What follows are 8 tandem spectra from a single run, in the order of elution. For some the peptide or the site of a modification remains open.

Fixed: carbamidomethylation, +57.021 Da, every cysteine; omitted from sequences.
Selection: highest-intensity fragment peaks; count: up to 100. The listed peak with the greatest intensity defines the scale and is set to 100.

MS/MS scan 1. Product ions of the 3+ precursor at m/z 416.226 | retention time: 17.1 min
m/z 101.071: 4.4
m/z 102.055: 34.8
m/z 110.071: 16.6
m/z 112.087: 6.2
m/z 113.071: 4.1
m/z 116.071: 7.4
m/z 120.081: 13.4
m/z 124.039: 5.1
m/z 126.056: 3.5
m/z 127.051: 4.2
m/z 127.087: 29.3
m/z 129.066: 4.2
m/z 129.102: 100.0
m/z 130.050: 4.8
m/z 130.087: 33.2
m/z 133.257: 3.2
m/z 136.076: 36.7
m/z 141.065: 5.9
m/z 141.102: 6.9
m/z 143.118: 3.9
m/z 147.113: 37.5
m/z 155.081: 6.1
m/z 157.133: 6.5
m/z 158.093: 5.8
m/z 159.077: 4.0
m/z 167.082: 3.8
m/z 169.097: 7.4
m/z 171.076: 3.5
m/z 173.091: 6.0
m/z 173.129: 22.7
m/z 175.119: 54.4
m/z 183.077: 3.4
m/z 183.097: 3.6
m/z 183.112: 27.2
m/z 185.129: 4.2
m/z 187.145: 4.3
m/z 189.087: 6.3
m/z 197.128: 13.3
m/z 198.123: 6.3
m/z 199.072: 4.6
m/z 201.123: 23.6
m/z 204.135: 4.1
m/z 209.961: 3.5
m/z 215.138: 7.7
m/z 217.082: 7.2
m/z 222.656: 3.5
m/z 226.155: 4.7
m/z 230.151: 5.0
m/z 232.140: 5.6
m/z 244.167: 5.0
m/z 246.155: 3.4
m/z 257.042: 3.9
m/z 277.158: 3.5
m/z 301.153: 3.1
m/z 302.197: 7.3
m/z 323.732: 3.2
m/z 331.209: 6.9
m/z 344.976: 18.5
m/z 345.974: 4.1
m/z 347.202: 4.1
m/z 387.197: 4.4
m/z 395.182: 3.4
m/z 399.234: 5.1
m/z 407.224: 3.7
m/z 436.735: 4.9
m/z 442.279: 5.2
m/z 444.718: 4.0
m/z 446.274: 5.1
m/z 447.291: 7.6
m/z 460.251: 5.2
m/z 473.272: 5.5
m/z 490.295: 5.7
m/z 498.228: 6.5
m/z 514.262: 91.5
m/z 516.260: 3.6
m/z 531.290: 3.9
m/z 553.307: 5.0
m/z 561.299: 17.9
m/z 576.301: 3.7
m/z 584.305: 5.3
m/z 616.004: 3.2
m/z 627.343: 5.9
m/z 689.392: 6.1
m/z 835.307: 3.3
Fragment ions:
| m/z | ion |
|---|---|
| 102.06 | a(1) |
| 112.09 | R-NH3 immonium |
| 158.09 | y(1)-NH3 |
| 175.12 | y(1) |
| 201.12 | a(2) |
| 232.14 | y(2) |
| 331.21 | y(3) |
| 460.25 | y(4) |
| 561.30 | y(5) |
| 689.39 | y(6) |
Candidates, best first:
#1 EVSELKTEVGR, 0.90
Mods: none
Elemental formula: C52H91N15O20
Explained intensity: 18%
Cleavages seen: 6 of 10
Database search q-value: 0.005
Protein match: Uncharacterized protein (PHATRDRAFT_26173, B7FUC8)

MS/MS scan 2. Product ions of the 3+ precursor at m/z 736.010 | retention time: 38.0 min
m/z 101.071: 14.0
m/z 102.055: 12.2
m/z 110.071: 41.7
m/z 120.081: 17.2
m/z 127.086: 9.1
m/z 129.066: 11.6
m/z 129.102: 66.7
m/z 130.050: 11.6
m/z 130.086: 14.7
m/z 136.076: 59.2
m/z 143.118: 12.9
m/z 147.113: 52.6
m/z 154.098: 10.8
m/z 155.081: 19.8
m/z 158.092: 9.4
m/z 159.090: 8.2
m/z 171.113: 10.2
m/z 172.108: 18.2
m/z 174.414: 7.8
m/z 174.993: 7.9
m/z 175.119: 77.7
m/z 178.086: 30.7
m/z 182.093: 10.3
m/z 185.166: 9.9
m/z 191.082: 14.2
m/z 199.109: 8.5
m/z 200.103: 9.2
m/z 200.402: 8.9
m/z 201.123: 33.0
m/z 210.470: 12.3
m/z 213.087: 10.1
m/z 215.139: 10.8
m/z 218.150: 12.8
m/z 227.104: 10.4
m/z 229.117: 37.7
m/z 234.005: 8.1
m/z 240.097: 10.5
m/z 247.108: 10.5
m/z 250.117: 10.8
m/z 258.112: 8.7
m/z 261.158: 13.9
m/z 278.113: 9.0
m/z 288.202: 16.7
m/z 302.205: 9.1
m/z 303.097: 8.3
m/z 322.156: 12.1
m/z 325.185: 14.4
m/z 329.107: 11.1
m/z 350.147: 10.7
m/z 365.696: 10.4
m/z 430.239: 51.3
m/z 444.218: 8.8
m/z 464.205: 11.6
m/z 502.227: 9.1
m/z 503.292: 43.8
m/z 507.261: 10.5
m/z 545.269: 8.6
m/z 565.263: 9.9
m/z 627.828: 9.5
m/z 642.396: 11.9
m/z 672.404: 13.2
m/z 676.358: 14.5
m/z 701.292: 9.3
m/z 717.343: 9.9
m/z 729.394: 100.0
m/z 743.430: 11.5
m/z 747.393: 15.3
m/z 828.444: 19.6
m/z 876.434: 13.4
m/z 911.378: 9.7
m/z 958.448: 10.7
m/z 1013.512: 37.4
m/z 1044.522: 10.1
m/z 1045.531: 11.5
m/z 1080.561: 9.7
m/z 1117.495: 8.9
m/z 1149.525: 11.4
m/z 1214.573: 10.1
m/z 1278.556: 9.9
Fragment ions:
| m/z | ion |
|---|---|
| 101.07 | a(1) |
| 102.06 | E immonium |
| 110.07 | H immonium |
| 136.08 | Y immonium |
| 158.09 | y(1)-NH3 |
| 172.11 | a(2) |
| 175.12 | y(1) |
| 182.09 | b(2)-H2O |
| 200.10 | b(2) |
| 240.10 | b(3)-NH3 |
| 503.29 | y(4) |
| 729.39 | y(6) |
| 828.44 | y(7) |
| 911.38 | b(8)-NH3 |
| 1044.52 | y(9) |
| 1045.53 | y(9) 13C |
Candidates, best first:
#1 QAGLEEYHSM[+15.9949]TDVPESLQR, 0.80
#2 something unlisted, 0.20

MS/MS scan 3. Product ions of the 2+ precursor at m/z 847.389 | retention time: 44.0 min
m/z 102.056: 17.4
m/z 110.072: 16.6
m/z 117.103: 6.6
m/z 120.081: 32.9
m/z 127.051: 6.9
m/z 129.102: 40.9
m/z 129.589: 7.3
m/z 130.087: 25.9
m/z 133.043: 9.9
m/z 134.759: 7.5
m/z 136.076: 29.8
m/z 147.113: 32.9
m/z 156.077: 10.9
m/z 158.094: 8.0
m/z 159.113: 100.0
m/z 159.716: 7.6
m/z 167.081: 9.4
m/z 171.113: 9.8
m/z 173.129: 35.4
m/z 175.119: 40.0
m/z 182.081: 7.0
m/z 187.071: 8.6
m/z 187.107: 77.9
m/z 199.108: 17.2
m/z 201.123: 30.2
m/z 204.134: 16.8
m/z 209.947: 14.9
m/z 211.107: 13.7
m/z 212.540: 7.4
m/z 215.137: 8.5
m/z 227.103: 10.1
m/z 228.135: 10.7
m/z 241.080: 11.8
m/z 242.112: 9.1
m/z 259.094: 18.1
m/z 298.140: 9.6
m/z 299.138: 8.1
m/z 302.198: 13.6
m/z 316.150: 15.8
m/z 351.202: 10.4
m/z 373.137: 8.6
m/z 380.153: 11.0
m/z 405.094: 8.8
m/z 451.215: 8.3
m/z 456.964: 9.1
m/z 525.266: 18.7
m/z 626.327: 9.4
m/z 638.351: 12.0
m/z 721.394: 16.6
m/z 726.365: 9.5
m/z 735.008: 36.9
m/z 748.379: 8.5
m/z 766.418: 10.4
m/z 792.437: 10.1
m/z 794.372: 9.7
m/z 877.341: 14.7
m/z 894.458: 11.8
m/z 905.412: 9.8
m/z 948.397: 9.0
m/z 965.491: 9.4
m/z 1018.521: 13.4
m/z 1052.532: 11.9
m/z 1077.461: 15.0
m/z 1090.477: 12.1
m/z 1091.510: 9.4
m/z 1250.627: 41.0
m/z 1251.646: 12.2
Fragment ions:
| m/z | ion |
|---|---|
| 102.06 | E immonium |
| 120.08 | F immonium |
| 129.10 | y(1)-H2O |
| 130.09 | y(1)-NH3 |
| 133.04 | C(cam) immonium |
| 147.11 | y(1) |
| 187.11 | y(2)-NH3 |
| 204.13 | y(2) |
| 351.20 | y(3) |
| 525.27 | y(5) |
Candidates, best first:
#1 KM[+15.9949]M[+15.9949]AALCTETSSFGK, 0.55
#2 something unlisted, 0.45

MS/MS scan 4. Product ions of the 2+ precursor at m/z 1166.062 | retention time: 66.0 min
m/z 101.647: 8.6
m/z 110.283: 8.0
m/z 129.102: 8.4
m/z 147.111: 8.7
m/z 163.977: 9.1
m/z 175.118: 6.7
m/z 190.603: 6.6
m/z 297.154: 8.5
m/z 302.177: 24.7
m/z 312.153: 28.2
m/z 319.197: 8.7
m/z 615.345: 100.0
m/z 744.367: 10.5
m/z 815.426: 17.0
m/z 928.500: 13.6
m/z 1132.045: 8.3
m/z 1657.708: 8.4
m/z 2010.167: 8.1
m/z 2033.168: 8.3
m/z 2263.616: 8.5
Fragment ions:
| m/z | ion |
|---|---|
| 129.10 | y(1)-H2O |
| 147.11 | y(1) |
| 297.15 | int. PAQ |
| 312.15 | b(3)-H2O |
| 319.20 | y(3) |
| 615.35 | y(6) |
| 815.43 | y(8) |
| 928.50 | y(9) |
Candidates, best first:
#1 DTIASSDELDENLIAEPAQTAK, 0.60
#2 something unlisted, 0.40

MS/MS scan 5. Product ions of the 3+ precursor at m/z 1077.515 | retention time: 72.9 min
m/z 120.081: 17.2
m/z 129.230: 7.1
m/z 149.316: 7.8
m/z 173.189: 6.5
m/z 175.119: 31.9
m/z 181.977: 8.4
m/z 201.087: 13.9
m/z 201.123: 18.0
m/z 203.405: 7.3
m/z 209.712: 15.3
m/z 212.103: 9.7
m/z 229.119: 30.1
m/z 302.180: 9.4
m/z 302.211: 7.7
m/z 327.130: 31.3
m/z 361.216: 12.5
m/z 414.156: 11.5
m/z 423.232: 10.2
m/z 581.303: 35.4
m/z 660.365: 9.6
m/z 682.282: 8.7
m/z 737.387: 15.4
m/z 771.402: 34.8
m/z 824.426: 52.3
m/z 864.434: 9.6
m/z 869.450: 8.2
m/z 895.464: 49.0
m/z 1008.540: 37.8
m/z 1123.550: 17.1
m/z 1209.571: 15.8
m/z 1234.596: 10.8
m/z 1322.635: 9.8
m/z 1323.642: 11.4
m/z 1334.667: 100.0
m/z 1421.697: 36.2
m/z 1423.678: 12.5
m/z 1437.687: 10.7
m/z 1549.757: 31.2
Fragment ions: -
Candidates, best first: not identified

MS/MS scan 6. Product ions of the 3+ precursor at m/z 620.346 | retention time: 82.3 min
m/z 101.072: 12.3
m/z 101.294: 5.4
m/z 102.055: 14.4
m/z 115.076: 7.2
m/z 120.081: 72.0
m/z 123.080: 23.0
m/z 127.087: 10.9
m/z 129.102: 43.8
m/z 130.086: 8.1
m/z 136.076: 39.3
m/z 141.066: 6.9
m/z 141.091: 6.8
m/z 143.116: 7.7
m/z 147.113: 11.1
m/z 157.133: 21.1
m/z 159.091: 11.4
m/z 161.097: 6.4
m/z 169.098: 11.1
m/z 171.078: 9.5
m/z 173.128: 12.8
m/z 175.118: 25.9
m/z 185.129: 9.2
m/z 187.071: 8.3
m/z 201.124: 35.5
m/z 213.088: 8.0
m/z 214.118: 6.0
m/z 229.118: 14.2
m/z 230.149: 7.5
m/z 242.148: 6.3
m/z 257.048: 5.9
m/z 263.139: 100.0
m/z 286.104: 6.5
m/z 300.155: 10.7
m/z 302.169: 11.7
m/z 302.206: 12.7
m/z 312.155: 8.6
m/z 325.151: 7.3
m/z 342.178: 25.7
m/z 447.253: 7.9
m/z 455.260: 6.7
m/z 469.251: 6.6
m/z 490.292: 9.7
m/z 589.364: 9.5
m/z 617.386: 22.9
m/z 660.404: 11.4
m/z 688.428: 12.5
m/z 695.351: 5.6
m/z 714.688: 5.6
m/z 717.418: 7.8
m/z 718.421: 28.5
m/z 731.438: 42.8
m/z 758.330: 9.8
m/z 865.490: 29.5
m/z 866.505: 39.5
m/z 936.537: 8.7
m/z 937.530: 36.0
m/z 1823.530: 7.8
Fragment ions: -
Candidates, best first: no reliable match

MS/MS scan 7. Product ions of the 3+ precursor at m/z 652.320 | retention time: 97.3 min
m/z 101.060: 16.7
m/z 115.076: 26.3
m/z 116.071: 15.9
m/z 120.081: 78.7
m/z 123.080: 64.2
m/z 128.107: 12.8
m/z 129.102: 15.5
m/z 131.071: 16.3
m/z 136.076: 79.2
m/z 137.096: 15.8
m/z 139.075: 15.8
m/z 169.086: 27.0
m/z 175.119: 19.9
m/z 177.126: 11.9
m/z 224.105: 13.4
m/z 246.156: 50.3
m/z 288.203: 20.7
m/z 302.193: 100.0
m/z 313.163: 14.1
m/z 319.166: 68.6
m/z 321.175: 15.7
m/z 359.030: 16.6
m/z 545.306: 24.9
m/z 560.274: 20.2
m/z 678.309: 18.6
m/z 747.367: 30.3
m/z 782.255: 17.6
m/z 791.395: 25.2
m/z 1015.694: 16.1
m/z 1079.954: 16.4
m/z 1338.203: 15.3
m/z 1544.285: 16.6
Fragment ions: -
Candidates, best first: unidentified

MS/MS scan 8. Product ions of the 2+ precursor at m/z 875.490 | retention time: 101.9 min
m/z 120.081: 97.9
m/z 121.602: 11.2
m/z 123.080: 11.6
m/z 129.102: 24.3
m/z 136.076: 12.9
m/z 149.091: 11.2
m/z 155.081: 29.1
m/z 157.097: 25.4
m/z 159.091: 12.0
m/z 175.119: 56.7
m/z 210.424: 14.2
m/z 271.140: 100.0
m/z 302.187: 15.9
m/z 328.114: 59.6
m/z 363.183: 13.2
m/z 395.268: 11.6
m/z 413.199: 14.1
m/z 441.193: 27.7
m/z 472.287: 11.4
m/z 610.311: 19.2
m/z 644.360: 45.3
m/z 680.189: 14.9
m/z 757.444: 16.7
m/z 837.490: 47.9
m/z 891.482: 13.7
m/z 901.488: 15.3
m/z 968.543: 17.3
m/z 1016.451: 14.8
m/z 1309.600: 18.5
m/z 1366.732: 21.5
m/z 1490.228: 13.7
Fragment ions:
| m/z | ion |
|---|---|
| 129.10 | a(2) |
| 157.10 | b(2) |
| 271.14 | b(3) |
| 363.18 | y(3) |
| 644.36 | y(6) |
| 757.44 | y(7) |
Candidates, best first:
#1 GVNLPGVQLDLPALTDK, 0.90
Mods: none
Elemental formula: C78H132N20O25
Explained intensity: 27%
Cleavages seen: 5 of 16
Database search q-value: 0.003

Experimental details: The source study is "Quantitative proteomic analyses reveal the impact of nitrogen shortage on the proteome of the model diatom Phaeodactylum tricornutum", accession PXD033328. Biological source: Phaeodactylum tricornutum. 20 µg protein stacked in NuPAGE gel, in-gel trypsin digestion, tip-based strong cation exchange into 4 fractions, C18 desalting; nanoLC (Reprosil C18, 140 min gradient) on Q Exactive HF, data-dependent MS/MS. Recorded for this sample: strain: Pt1 CCMP2561; material: cells; time: 7 days. Digestion enzyme: trypsin. MS2 spectra: HCD, acquired on Q Exactive HF.